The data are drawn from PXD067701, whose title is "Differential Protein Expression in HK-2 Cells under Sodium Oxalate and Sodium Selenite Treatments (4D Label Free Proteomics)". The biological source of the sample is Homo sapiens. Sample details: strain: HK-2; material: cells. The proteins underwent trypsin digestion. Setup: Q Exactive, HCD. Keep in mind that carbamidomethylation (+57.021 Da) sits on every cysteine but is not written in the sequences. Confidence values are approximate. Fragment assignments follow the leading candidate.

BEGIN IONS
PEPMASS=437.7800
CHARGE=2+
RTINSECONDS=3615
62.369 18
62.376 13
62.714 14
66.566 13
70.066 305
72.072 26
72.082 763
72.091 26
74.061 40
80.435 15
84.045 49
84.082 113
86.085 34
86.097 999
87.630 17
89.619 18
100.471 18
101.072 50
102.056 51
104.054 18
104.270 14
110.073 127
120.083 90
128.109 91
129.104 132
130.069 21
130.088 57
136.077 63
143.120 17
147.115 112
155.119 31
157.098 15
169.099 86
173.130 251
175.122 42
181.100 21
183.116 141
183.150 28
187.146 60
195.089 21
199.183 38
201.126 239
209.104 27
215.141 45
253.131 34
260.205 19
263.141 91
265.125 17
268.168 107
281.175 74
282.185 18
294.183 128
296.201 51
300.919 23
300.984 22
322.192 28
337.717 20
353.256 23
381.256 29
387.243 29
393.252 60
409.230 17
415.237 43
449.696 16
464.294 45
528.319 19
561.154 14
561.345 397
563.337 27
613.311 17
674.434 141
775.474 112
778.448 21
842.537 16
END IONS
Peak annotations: 70.066 immonium P, 72.082 immonium V, 74.061 immonium T, 84.082 immonium K-NH3, 86.097 immonium L/I, 120.083 immonium F, 129.104 y1-H2O, 130.088 y1-NH3, 147.115 y1, 169.099 internal-PA, 173.130 a2, 183.116 b2-H2O, 187.146 internal-TL-CO, 201.126 b2, 215.141 internal-TL, 268.168 internal-PAV, 281.175 y5^2, 282.185 internal-LPA, 294.183 y2, 296.201 b3-H2O, 337.717 y6^2, 381.256 internal-LPAV, 393.252 y3, 415.237 internal-PAVF, 464.294 y4, 561.345 y5, 674.434 y6, 775.474 y7
Peptide call: VTLPAVFK (prob. 99%)
Mods: none | Elemental formula: C43H71N9O10 | Calculated mass: 873.5324 Da | Precursor mass error: +14.9 ppm | Bond coverage: 7 of 7 | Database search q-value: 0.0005 | From protein: Large ribosomal subunit protein uL4 (RPL4, P36578) | Residues: 22-29 | Residues the ladder does not order: none